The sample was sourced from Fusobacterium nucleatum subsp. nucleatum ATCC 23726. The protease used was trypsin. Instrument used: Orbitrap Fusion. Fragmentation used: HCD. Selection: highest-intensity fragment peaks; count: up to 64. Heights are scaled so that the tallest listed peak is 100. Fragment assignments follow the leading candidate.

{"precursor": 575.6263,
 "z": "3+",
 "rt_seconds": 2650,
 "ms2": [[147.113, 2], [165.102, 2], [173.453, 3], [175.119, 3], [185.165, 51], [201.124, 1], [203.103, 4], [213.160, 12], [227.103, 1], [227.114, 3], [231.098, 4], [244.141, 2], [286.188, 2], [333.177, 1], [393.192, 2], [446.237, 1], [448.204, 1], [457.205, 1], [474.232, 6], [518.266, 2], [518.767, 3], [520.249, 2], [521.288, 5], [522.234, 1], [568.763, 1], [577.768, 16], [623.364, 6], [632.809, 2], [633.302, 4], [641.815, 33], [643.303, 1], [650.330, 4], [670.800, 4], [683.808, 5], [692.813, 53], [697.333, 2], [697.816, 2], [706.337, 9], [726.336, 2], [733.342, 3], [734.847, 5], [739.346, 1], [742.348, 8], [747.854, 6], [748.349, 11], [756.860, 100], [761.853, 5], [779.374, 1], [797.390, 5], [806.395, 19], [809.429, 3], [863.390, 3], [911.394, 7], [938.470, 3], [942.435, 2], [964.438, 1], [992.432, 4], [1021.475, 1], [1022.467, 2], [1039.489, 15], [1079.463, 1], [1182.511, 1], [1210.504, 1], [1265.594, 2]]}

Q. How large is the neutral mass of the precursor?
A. The value is 1723.857 Da, the product of (m/z − 1.00728) and 3.

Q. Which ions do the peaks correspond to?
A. 147.113: y1, 521.288: y4, 650.330: y5, 779.374: y6, 942.435: y7, 1039.489: y8, 520.249: y8²⁺, 641.815: y10²⁺, 706.337: y11²⁺, 756.860: y12²⁺, 806.395: y13²⁺, 213.160: b2, 286.188: y2-NH3, 633.302: y5-NH3, 1021.475: y8-H2O, 1022.467: y8-NH3, 1265.594: y10-NH3, 632.809: y10-H2O²⁺, 697.333: y11-H2O²⁺, 747.854: y12-H2O²⁺, 748.349: y12-NH3²⁺, 797.390: y13-H2O²⁺, 185.165: a2, 201.124: internal-VT, 203.103: internal-TE-CO, 231.098: internal-TE, 244.141: internal-SR, 474.232: internal-TESR

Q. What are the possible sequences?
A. LVTESRPYEESMRK, 0.99

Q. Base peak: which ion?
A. m/z 756.860 represents y12²⁺, namely the last 12 residues (TESRPYEESMRK), charge 2+.

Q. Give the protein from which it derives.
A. ATP synthase gamma chain (atpG, Q8RGE1), residues 38 to 51.